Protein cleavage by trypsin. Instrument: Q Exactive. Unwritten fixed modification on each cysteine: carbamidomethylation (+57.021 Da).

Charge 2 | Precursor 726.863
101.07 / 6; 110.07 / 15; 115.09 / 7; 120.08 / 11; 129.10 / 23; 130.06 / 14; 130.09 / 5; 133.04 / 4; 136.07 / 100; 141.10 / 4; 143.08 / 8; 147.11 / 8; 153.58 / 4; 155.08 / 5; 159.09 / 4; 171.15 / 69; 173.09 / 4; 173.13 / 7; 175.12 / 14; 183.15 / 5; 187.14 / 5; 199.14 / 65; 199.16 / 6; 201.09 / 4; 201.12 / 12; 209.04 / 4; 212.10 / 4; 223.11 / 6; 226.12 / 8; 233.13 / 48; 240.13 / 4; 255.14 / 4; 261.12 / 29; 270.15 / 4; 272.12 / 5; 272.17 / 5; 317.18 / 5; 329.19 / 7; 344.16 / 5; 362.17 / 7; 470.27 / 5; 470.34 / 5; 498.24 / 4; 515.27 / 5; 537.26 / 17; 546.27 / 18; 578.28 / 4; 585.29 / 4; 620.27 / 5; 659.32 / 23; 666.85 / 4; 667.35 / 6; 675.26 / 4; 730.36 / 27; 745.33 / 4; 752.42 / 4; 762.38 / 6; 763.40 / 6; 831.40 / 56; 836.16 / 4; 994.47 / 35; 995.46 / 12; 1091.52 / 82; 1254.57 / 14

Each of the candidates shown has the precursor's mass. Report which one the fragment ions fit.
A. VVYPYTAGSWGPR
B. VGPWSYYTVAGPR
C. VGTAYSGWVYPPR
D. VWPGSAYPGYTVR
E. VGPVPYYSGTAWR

VVYPYTAGSWGPR, labeled A. Counting the matched b and y ions gives 12 for A, 4 for B, 2 for C, 1 for D and 1 for E.

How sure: 99%
Peak annotations: 175.12 -> y1, 272.17 -> y2, 329.19 -> y3, 515.27 -> y4, 659.32 -> y6, 730.36 -> y7, 831.40 -> y8, 994.47 -> y9, 1091.52 -> y10, 546.27 -> y10++, 1254.57 -> y11, 199.14 -> b2, 255.14 -> y2-NH3, 498.24 -> y4-NH3, 537.26 -> y10-H2O++, 171.15 -> a2, 155.08 -> GP internal, 173.09 -> TA internal, 233.13 -> YP-CO internal, 261.12 -> YP internal, 344.16 -> PYT-H2O internal, 362.17 -> PYT internal, 136.07 -> Y immonium, 159.09 -> W immonium